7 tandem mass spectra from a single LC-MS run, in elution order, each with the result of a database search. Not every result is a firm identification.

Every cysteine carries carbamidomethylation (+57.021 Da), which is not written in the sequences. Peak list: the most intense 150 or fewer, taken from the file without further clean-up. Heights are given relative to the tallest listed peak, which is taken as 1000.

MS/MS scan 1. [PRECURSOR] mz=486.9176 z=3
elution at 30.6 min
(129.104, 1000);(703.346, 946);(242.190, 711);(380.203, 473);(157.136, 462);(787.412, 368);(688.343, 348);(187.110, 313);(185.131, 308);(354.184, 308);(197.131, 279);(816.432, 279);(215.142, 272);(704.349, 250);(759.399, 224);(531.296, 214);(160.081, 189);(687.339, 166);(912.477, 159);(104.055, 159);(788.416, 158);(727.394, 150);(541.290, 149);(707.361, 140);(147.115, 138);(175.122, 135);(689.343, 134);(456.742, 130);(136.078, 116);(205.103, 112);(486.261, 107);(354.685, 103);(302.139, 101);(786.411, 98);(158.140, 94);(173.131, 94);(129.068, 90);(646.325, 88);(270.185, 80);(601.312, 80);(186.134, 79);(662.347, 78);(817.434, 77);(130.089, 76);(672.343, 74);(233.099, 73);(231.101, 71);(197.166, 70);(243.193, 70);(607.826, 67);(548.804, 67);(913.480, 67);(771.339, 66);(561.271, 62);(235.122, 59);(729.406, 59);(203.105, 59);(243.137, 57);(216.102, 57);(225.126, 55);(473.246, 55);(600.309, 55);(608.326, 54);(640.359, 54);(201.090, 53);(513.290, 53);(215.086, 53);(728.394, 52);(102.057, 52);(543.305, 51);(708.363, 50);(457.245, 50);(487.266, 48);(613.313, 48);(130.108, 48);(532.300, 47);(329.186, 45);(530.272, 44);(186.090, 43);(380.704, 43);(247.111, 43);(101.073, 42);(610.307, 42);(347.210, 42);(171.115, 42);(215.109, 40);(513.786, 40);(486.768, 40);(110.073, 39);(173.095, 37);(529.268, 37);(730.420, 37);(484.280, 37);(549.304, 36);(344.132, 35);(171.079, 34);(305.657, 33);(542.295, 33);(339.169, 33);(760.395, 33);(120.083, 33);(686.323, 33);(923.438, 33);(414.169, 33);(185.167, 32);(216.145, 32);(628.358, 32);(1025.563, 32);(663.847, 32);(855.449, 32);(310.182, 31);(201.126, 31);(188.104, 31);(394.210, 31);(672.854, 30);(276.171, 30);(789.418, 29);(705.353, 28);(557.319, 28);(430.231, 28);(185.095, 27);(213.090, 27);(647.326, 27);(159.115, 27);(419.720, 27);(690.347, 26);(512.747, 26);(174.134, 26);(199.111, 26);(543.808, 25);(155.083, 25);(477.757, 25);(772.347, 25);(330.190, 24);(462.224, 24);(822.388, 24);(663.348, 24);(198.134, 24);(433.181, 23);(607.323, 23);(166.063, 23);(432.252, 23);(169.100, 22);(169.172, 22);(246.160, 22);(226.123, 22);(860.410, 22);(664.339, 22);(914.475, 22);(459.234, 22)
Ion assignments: 147.115: y1 +K, 923.438: y9, 462.224: y9^2, 201.126: b2 +IS, 822.388: b8, 130.089: y1-17, 203.105: y4-17^2, 173.131: a2, 120.083: immonium F, 174.134: a2 13C
Interpretation: ISTFSTNANTTSSK
Estimated confidence: 0.35
Observed mass: 1457.731 Da

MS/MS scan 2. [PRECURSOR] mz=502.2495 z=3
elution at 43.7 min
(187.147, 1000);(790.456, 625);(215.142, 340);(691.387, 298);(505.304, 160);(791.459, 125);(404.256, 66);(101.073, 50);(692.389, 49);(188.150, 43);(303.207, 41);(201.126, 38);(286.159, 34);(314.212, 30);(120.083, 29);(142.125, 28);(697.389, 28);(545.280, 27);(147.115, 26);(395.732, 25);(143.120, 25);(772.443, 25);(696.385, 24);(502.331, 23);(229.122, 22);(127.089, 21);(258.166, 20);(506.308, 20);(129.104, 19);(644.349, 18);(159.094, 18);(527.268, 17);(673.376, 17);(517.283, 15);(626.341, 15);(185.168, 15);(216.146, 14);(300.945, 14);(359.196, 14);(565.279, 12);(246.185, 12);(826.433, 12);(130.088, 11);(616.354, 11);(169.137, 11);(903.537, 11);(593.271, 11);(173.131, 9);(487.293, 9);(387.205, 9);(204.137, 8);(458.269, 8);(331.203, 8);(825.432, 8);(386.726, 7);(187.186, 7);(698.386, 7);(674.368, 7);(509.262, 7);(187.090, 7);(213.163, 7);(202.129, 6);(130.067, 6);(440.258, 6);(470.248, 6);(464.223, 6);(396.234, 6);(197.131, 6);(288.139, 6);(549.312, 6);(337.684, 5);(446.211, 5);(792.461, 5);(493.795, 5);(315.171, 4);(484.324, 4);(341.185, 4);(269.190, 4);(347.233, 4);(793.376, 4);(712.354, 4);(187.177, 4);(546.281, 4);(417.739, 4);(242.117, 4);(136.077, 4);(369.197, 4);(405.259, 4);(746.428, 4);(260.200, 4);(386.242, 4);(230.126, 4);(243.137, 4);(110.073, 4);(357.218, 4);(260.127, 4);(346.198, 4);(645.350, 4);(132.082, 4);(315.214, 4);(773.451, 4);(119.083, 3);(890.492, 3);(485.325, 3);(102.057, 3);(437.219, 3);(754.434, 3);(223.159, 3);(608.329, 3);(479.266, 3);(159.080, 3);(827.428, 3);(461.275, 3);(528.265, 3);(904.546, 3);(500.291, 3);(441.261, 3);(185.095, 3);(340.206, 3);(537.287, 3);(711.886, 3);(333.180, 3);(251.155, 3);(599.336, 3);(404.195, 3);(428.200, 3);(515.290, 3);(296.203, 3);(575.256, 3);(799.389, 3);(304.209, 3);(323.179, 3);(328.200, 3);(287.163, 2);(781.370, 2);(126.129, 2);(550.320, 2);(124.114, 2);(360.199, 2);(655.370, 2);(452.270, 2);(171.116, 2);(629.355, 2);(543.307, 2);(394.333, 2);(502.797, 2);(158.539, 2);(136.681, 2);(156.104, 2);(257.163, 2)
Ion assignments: 147.115: y1 +K, 204.137: y2 +G, 333.180: y3 +E, 464.223: y4 +M, 593.271: y5 +E, 793.376: y7 +SI, 251.155: b2 +HI, 437.219: b4 +GE, 565.279: b6 +AG, 712.354: b7 +F, 799.389: b8 +S, 130.088: y1-17, 315.171: y3-18, 446.211: y4-18, 575.256: y5-18, 781.370: b8-18, 223.159: a2, 110.073: immonium H, 120.083: immonium F
Interpretation: HIGEAGFSIEMEGK
Estimated confidence: 0.60
Observed mass: 1503.727 Da

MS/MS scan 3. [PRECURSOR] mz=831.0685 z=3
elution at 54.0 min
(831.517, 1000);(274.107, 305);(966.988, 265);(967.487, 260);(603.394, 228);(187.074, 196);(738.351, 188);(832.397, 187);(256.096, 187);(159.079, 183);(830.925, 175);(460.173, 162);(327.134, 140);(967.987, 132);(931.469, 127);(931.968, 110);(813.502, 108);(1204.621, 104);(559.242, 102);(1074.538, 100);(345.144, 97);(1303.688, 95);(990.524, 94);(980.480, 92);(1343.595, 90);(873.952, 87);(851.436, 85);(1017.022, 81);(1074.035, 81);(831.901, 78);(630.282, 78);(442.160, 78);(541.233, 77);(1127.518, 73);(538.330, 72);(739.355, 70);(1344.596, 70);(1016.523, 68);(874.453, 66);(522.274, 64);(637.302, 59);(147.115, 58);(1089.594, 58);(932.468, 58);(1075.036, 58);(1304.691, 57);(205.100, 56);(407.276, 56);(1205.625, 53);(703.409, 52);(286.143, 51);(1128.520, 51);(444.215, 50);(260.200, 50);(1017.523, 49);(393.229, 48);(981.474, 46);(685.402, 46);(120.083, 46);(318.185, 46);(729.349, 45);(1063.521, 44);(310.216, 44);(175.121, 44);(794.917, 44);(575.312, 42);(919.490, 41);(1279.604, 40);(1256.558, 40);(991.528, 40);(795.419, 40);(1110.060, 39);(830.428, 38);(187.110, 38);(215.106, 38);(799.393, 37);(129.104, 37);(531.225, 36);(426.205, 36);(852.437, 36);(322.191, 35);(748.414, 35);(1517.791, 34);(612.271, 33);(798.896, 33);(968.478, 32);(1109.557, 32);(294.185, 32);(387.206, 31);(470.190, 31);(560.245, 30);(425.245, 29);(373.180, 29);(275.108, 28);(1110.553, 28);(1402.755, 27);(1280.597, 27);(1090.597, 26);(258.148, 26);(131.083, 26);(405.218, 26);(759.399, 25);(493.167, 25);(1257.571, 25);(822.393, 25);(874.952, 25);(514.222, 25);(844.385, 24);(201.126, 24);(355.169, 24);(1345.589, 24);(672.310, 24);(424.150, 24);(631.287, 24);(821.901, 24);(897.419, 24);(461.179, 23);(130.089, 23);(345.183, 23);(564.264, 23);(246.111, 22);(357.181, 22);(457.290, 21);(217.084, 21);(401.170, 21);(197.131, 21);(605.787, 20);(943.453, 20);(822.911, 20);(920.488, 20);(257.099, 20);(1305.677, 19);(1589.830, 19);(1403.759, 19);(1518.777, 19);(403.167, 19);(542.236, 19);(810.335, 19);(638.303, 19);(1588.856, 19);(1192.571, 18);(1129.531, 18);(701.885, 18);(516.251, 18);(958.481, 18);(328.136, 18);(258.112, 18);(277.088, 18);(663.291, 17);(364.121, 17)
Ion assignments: 147.115: y1 +K, 260.200: y2 +I, 575.312: y5 +GEE, 703.409: y6 +K, 919.490: y8 +TD, 990.524: y9 +A, 1089.594: y10 +V, 1204.621: y11 +D, 1303.688: y12 +V, 1402.755: y13 +V, 701.885: y13^2, 1517.791: y14 +D, 759.399: y14^2, 794.917: y15^2 +A, 873.952: y17^2 +SA, 931.469: y18^2 +D, 966.988: y19^2 +A, 1016.523: y20^2 +V, 1074.035: y21^2 +D, 1109.557: y22^2 +A, 187.074: b2 +DA, 274.107: b3 +S, 345.144: b4 +A, 460.173: b5 +D, 559.242: b6 +V, 630.282: b7 +A, 129.104: y1-18, 130.089: y1-17, 685.402: y6-18, 256.096: b3-18, 327.134: b4-18, 442.160: b5-18, 541.233: b6-18, 612.271: b7-18, 159.079: a2, 246.111: a3, 187.110: int. DV-28, 215.106: int. DV, 217.084: int. TD, 258.112: int. AAD, 286.143: int. ADV, 345.183: int. TDK, 357.181: int. ADVA, 401.170: int. DVAD, 444.215: int. KGEE, 257.099: b3-18 13C, 275.108: b3 13C, 328.136: b4-18 13C, 461.179: b5 13C, 542.236: b6-18 13C, 560.245: b6 13C, 631.287: b7 13C, 795.419: y15^2 13C, 874.453: y17^2 13C, 874.952: y17^2 13C2, 920.488: y8 13C, 931.968: y18^2 13C, 932.468: y18^2 13C2, 967.487: y19^2 13C, 967.987: y19^2 13C2, 991.528: y9 13C, 1017.022: y20^2 13C, 1017.523: y20^2 13C2, 1074.538: y21^2 13C, 1075.036: y21^2 13C2, 1090.597: y10 13C, 1110.060: y22^2 13C, 1110.553: y22^2 13C2, 1205.625: y11 13C, 1304.691: y12 13C, 1403.759: y13 13C
Interpretation: DASADVADSAADVVDVATDKGEEIK
Estimated confidence: 0.99
Organism: Carnobacterium maltaromaticum; Observed mass: 2490.184 Da; Order not fixed by the main ion series: D1-A2, S9-A10, T18-D19, G21-E23
Probably co-isolated: FGISEM(+15.99)EITDEAFR (2+, m/z 830.89): 175.121: y1, 205.100: b2, 318.185: b3, 322.191: y2, 393.229: y3, 405.218: b4, 522.274: y4, 637.302: y5, 738.351: y6, 851.436: y7, 980.480: y8, 1127.518: y9, 1256.558: y10, 1343.595: y11

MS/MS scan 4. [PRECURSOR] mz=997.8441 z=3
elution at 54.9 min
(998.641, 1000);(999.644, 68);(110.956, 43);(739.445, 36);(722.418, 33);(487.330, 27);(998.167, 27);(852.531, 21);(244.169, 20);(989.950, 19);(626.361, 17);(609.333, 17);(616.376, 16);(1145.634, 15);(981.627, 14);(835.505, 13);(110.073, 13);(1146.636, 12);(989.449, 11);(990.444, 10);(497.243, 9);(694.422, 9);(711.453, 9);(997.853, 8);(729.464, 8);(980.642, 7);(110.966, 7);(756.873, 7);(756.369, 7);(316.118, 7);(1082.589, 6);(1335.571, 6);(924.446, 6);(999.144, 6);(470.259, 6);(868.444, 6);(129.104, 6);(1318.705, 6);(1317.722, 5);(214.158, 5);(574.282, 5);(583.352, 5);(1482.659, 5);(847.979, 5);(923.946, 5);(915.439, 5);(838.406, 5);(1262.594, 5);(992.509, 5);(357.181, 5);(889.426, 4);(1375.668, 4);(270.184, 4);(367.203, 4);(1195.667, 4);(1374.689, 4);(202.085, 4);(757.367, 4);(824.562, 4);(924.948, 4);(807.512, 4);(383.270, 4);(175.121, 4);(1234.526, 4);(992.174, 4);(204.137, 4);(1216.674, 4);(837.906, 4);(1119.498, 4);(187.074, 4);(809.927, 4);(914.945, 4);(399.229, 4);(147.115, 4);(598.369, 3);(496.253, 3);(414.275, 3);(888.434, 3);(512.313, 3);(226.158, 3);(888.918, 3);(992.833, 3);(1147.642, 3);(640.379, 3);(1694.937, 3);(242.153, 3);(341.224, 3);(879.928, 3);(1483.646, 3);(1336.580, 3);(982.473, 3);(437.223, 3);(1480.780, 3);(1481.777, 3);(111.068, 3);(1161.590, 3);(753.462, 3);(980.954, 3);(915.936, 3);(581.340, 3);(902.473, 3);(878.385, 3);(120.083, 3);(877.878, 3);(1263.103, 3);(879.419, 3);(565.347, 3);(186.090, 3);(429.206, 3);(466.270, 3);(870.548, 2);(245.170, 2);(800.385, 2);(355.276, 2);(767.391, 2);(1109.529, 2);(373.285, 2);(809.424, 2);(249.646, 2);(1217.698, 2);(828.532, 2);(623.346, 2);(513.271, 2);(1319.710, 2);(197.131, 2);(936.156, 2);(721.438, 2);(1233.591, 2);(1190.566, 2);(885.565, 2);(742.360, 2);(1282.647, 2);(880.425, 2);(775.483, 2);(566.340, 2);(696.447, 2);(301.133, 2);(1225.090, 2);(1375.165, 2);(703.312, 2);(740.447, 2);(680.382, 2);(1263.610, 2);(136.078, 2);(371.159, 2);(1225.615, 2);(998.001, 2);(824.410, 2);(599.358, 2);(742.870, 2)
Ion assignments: 147.115: y1 +K, 244.169: y2 +P, 414.275: y4 +GL, 775.483: y7 +FTI, 1145.634: y11, 1216.674: y12 +A, 1317.722: y13 +T, 1480.780: y14 +Y, 809.424: y15^2 +H, 187.074: b2 +AD, 316.118: b3 +E, 429.206: b4 +L, 800.385: b7 +NKE, 756.369: b13^2, 837.906: b14^2 +Y, 888.434: b15^2 +T, 923.946: b16^2 +A, 129.104: y1-18, 226.158: y2-18, 879.419: b15-18^2, 914.945: b16-18^2, 915.439: b16-17^2, 992.174: parent-17^3, 110.073: immonium H, 120.083: immonium F, 136.078: immonium Y, 245.170: y2 13C, 756.873: b13^2 13C, 809.927: y15^2 13C, 838.406: b14^2 13C, 879.928: b15-18^2 13C, 880.425: b15-18^2 13C2, 915.936: b16-17^2 13C, 924.446: b16^2 13C, 924.948: b16^2 13C2, 992.509: parent-17^3 13C, 1146.636: y11 13C, 1147.642: y11 13C2, 1481.777: y14 13C
Interpretation: ADELNKEQFDALHYTAPGTDFTIGLPK
Estimated confidence: 0.90
Organism: Carnobacterium maltaromaticum; Observed mass: 2990.510 Da; Order not fixed by the main ion series: A1-D2, N5-E7, Q8-L12, P17-D20, F21-I23, G24-L25

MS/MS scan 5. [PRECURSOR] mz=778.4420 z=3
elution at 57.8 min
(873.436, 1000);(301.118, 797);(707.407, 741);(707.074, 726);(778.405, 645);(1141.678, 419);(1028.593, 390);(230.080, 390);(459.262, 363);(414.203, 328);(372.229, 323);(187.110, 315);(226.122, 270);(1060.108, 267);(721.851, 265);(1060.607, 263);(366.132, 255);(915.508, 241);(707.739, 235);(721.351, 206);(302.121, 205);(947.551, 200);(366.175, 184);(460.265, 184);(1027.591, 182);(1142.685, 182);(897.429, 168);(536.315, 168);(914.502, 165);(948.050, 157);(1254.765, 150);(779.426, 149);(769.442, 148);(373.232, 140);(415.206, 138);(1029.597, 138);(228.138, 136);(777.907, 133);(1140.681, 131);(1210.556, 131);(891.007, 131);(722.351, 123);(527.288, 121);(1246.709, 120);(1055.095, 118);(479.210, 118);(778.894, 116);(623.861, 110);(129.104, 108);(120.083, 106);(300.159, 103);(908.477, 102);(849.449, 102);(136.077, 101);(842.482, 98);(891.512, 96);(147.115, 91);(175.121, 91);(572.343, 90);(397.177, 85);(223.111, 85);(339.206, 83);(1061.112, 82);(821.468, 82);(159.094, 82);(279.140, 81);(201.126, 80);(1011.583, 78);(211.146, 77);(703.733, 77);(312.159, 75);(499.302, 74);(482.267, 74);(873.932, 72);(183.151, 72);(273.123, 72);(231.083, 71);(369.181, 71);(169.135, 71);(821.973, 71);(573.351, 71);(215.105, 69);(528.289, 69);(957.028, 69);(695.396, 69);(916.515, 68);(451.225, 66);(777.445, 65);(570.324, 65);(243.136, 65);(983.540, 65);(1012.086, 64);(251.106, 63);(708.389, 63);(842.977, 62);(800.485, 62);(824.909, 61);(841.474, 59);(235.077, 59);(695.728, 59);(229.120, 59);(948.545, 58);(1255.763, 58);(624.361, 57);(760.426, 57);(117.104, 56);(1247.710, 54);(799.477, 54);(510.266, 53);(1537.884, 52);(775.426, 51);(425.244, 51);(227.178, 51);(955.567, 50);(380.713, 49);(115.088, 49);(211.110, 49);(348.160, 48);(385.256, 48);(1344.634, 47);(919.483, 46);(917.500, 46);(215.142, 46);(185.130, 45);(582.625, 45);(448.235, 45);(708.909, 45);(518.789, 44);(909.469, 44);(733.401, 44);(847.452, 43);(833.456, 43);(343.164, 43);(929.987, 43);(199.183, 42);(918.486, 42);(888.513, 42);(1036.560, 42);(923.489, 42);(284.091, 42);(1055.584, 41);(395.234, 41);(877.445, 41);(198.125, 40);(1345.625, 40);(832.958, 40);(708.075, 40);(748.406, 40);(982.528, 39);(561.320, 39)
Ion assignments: 175.121: y1 +R, 448.235: y3 +WS, 561.320: y4 +L, 708.389: y5 +F, 908.477: y7 +EA, 1036.560: y8 +K, 518.789: y8^2, 1246.709: y10 +PL, 623.861: y10^2, 708.909: y12^2 +GL, 841.474: y14^2 +QH, 891.007: y15^2 +V, 947.551: y16^2 +L, 1011.583: y17^2 +Q, 1060.108: y18^2 +P, 707.074: y18^3, 215.105: b2 +DV, 312.159: b3 +P, 917.500: b8, 832.958: y14-17^2, 187.110: a2, 120.083: immonium F, 159.094: immonium W, 624.361: y10^2 13C, 707.407: y18^3 13C, 707.739: y18^3 13C2, 708.075: y18^3 13C3, 833.456: y14-17^2 13C, 891.512: y15^2 13C, 948.050: y16^2 13C, 948.545: y16^2 13C2, 1012.086: y17^2 13C, 1060.607: y18^2 13C, 1061.112: y18^2 13C2, 1247.710: y10 13C
Interpretation: DVPQLVQHGLPLKEAFLWSR
Estimated confidence: 0.99
Organism: Carnobacterium maltaromaticum; Observed mass: 2332.304 Da; Order not fixed by the main ion series: D1-V2, Q7-H8, G9-L10, P11-L12, E14-A15, W18-S19

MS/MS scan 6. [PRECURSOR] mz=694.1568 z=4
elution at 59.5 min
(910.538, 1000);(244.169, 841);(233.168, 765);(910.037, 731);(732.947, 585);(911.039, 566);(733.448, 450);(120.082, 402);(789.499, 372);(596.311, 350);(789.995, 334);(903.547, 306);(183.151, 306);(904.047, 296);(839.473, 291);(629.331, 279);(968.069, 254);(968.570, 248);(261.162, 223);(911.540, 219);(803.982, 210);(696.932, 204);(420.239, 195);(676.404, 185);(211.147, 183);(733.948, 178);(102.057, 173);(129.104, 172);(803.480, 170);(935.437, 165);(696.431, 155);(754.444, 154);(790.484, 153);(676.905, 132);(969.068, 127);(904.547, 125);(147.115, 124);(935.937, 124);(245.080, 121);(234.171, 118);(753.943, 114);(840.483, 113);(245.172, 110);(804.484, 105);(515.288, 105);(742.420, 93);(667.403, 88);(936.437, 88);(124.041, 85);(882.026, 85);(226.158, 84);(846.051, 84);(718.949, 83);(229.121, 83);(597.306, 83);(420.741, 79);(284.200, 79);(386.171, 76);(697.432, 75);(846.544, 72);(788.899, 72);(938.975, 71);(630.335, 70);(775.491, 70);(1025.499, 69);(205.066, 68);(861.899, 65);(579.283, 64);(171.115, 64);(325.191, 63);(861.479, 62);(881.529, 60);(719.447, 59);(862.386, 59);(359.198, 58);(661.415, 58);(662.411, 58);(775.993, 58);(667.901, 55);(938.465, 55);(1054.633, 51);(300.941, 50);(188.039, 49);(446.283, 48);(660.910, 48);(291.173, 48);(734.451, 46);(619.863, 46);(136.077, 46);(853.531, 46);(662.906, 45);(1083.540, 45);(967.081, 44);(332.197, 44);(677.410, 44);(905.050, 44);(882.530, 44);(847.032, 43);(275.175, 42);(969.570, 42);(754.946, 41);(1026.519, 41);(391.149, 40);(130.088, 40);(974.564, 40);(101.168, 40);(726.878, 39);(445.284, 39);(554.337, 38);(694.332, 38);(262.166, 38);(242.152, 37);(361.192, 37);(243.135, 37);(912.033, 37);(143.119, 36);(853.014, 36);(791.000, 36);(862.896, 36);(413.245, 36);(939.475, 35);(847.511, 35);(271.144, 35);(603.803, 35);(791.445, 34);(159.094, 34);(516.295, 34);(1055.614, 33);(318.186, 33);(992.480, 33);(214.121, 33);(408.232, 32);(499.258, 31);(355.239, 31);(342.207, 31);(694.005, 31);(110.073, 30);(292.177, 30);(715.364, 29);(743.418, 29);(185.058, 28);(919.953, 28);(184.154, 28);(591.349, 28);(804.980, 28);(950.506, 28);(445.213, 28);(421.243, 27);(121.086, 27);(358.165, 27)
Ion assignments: 147.115: y1 +K, 244.169: y2 +P, 359.198: y3 +D, 515.288: y5 +GV, 629.331: y6 +N, 742.420: y7 +L, 839.473: y8 +P, 420.239: y8^2, 1083.540: y10 +DE, 171.115: b2 +LG, 284.200: b3 +I, 355.239: b4 +A, 554.337: b6 +QA, 1054.633: b10, 619.863: b12^2 +PS, 676.404: b13^2 +L, 732.947: b14^2 +L, 903.547: b17^2 +ILD, 968.069: b18^2 +E, 129.104: y1-18, 130.088: y1-17, 226.158: y2-18, 950.506: y9-18, 667.403: b13-18^2, 143.119: a2, 242.152: int. GIA, 271.144: int. AQA, 325.191: int. PLN, 342.207: int. ILD, 358.165: int. LDE, 386.171: int. NGVD, 596.311: int. PLNGVD, 102.057: immonium E, 110.073: immonium H, 245.172: y2 13C, 420.741: y8^2 13C, 421.243: y8^2 13C2, 516.295: y5 13C, 630.335: y6 13C, 667.901: b13-18^2 13C, 676.905: b13^2 13C, 677.410: b13^2 13C2, 733.448: b14^2 13C, 733.948: b14^2 13C2, 734.451: b14^2 13C3, 743.418: y7 13C, 840.483: y8 13C, 904.047: b17^2 13C, 904.547: b17^2 13C2, 905.050: b17^2 13C3, 968.570: b18^2 13C, 969.068: b18^2 13C2, 969.570: b18^2 13C3
Interpretation: LGIAQAIIHHPSLLILDEPLNGVDPK
Estimated confidence: 0.99
Organism: Carnobacterium maltaromaticum; Observed mass: 2772.598 Da; Order not fixed by the main ion series: L1-G2, Q5-A6, I7-H10, P11-S12, G22-V23
Probably co-isolated: FIGGVVDAPERPLVAILGGAK (3+, m/z 693.75): 261.162: b2, 275.175: y3, 318.186: b3, 332.197: y4, 445.284: y5

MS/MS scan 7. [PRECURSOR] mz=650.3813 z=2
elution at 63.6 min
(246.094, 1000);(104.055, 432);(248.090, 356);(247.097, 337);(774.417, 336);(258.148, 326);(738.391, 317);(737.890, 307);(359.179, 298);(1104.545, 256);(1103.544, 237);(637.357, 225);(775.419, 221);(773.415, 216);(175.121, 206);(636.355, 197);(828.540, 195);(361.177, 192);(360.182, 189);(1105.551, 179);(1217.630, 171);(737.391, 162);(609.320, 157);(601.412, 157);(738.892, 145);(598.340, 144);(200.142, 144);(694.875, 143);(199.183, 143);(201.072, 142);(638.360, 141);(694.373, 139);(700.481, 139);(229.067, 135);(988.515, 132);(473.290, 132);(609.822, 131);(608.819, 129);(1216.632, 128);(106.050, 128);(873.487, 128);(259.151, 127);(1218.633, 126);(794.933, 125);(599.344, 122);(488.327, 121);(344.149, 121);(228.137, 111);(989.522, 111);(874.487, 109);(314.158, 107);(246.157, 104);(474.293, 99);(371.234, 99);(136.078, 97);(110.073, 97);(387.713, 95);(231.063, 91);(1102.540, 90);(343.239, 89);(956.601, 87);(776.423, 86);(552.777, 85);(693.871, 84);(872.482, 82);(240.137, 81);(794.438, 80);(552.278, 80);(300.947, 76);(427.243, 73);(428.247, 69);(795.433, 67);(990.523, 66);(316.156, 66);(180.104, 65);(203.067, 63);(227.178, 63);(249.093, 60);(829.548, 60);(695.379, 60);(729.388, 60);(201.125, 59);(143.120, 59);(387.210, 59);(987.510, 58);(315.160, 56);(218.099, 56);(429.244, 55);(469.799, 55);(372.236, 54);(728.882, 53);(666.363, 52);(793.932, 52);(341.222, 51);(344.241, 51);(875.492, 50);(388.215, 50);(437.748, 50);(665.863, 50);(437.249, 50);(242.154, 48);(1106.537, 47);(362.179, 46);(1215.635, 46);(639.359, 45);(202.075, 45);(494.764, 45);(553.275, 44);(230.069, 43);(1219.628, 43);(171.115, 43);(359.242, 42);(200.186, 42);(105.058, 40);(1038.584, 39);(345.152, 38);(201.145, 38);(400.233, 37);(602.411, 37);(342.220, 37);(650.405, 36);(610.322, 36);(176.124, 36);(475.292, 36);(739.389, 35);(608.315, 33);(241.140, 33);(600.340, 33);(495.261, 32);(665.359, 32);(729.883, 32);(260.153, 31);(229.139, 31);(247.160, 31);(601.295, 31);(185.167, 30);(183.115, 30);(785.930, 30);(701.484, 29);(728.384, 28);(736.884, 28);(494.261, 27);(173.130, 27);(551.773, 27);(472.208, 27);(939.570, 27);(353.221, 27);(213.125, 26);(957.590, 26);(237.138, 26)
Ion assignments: 175.121: y1 +R, 488.327: y4 +SLL, 601.412: y5 +I, 700.481: y6 +V, 828.540: y7 +Q, 956.601: y8 +Q, 231.063: b2 +DD, 344.149: b3 +L, 472.208: b4 +Q, 939.570: y8-17, 469.799: y8-18^2, 203.067: a2, 316.156: a3, 176.124: y1 13C, 345.152: b3 13C, 602.411: y5 13C, 701.484: y6 13C, 829.548: y7 13C
Interpretation: DDLQQVISLLR
Estimated confidence: 0.90
Observed mass: 1298.748 Da; Order not fixed by the main ion series: S8-L10
Probably co-isolated: VLELMAAVDEYIPTPQR (3+, m/z 649.02): 400.233: y3, 598.340: y5, 874.487: y7, 1217.630: y10

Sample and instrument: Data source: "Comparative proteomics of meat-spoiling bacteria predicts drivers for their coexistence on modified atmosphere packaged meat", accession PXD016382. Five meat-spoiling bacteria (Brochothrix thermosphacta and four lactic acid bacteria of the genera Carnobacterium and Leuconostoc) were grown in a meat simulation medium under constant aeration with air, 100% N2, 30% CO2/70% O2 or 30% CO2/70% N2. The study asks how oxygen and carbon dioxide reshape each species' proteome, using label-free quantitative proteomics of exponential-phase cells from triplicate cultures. Experimental condition: material: bacterial cells; medium: meat simulation medium; time: exponential growth phase. Enzymatic digestion was performed using trypsin. Acquisition details: instrument Q Exactive HF-X, fragmentation HCD.